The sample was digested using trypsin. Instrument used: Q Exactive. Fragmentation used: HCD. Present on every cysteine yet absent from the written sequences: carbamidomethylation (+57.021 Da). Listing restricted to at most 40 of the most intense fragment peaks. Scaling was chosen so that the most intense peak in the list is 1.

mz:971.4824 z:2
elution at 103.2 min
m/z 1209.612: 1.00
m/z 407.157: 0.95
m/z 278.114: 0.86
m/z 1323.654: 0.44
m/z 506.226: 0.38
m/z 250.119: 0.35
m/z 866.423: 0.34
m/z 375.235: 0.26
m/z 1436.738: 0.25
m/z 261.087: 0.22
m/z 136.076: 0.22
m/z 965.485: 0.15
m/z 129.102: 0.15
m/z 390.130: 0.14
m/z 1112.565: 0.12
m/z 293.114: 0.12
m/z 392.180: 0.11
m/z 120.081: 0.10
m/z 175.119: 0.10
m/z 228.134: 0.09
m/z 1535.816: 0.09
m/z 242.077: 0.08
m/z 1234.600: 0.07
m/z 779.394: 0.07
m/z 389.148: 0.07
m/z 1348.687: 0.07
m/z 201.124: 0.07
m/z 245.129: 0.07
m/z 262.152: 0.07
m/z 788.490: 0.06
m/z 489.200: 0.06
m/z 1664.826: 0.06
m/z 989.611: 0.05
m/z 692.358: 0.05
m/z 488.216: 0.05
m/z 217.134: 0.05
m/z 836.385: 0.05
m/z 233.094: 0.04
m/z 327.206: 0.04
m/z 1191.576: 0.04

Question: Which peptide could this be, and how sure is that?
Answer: NYEVINPFVSSTTDSLR
Match probability: 0.99
Other candidates: -

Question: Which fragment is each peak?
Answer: {"120.081": "Imm-F", "136.076": "Imm-Y", "175.119": "y1", "201.124": "int. SL", "217.134": "int. PF-28", "228.134": "int. IN", "245.129": "int. PF", "250.119": "a2", "261.087": "b2-17", "278.114": "b2", "293.114": "int. YE", "327.206": "int. VIN", "375.235": "y3", "389.148": "b3-18", "390.130": "b3-17", "392.180": "int. YEV", "407.157": "b3", "488.216": "b4-18", "489.200": "b4-17", "506.226": "b4", "692.358": "y6", "779.394": "y7", "866.423": "y8", "965.485": "y9", "1112.565": "y10", "1209.612": "y11", "1323.654": "y12", "1436.738": "y13", "1535.816": "y14"}

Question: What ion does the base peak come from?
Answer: Peak m/z 1209.612 -> y11: the last 11 residues (PFVSSTTDSLR), charge 1+.

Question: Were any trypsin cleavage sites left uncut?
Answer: No, none.